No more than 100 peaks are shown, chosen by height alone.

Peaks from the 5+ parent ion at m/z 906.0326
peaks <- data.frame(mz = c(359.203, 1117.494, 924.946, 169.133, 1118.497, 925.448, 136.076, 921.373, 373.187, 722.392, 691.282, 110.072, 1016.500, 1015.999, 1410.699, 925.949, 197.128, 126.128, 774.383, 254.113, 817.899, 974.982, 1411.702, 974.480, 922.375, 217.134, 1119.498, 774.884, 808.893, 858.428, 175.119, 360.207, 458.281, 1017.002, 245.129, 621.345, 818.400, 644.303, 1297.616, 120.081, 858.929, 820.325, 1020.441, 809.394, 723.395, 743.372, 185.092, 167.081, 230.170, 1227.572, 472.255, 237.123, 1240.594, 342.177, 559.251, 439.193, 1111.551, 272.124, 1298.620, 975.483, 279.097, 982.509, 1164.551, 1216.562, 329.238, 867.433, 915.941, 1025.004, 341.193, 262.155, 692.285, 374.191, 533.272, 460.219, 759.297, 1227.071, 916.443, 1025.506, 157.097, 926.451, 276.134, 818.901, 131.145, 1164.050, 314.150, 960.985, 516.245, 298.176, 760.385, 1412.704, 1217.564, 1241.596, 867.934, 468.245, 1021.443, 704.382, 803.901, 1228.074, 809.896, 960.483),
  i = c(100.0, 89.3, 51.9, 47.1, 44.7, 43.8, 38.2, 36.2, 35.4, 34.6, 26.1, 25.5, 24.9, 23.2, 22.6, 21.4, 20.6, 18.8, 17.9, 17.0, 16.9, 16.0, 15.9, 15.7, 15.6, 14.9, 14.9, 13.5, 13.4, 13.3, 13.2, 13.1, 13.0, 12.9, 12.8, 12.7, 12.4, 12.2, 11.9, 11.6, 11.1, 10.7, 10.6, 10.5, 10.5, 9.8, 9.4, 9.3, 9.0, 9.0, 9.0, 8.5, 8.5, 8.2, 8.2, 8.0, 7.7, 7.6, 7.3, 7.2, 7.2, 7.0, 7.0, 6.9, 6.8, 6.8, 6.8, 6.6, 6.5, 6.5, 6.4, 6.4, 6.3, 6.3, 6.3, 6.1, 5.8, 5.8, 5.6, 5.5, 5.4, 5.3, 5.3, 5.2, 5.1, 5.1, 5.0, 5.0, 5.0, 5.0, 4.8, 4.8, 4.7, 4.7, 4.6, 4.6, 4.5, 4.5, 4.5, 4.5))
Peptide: (+229.16)-VEYTPYEEGLHSVDVTYDGSPVPSSPFQVPVTEGC(+57.02)DPSR
Confidence in the match: 99%
Lower-ranked matches: n/a
Modified residues: a TMT 6/10/11-plex tag on the N-terminus and carbamidomethylation on C35 | Formula: C197[13C]4H298N47[15N]O69S | Calculated mass: 4525.1110 Da | Mass error: +3.4 ppm | Bonds covered: 24 of 38 | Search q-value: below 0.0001 | Species: Homo sapiens | Residues whose order the peaks leave open: P5-Y6, Y17-D18, G19-Q28, G34-D36, P37-S38
Peak identities: 359.203 y3+, 1117.494 y10+, 924.946 b14++, 169.133 internal PV-CO, 1118.497 y10+ iso1, 925.448 b14++ iso1, 136.076 imm Y, 921.373 y8+, 373.187 internal PFQ, 722.392 b4+, 691.282 y6+, 110.072 imm H, 1016.500 b16-H2O++ iso1, 1015.999 b16-H2O++, 1410.699 b10+, 925.949 b14++ iso2, 197.128 internal PV, 126.128 reporter ion, 774.383 b11++, 254.113 internal PSS-H2O, 817.899 b12++, 974.982 b15++ iso1, 1411.702 b10+ iso1, 974.480 b15++, 922.375 y8+ iso1, 217.134 internal PF-CO, 1119.498 y10+ iso2, 774.884 b11++ iso1, 808.893 b12-H2O++, 858.428 b13-H2O++, 175.119 y1+, 360.207 y3+ iso1, 458.281 b2+, 1017.002 b16-H2O++ iso2, 245.129 internal PF, 621.345 b3+, 818.400 b12++ iso1, 644.303 internal PSSPFQ, 1297.616 b9+, 120.081 imm F, 858.929 b13-H2O++ iso1, 820.325 y7+, 1020.441 y9+, 809.394 b12-H2O++ iso1, 723.395 b4+ iso1, 185.092 internal SP, 167.081 internal SP-H2O, 230.170 cleaved tag, 1227.572 b20-H2O++ iso1, 472.255 internal PFQV, 1240.594 b8+, 342.177 y3-NH3+, 559.251 y10++, 439.193 internal HSVD, 1111.551 b7+, 272.124 internal PSS, 1298.620 b9+ iso1, 975.483 b15++ iso2, 279.097 internal YD, 982.509 b6+, 1164.551 b18++ iso1, 1216.562 y11+, 329.238 b1+, 867.433 b13++, 915.941 b14-H2O++, 1025.004 b16++, 341.193 y3-H2O+, 692.285 y6+ iso1, 374.191 internal PFQ iso1, 460.219 internal SPFQ, 1227.071 b20-H2O++, 916.443 b14-H2O++ iso1, 1025.506 b16++ iso1, 157.097 internal SP-CO, 926.451 b14++ iso3, 276.134 internal FQ, 818.901 b12++ iso2, 131.145 reporter ion, 1164.050 b18++, 516.245 internal PSSPF, 298.176 internal PVT, 1412.704 b10+ iso2, 1217.564 y11+ iso1, 1241.596 b8+ iso1, 867.934 b13++ iso1, 468.245 internal PVPSS, 1021.443 y9+ iso1, 704.382 b4-H2O+, 1228.074 b20-H2O++ iso2, 809.896 b12-H2O++ iso2

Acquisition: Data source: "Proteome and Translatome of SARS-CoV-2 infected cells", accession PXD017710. Taxonomy: Homo sapiens. The sample: run type: fraction series; material: cells; fraction: 3. Digestion protease: trypsin. Peptides were fragmented with HCD and the spectra were recorded on Q Exactive HF.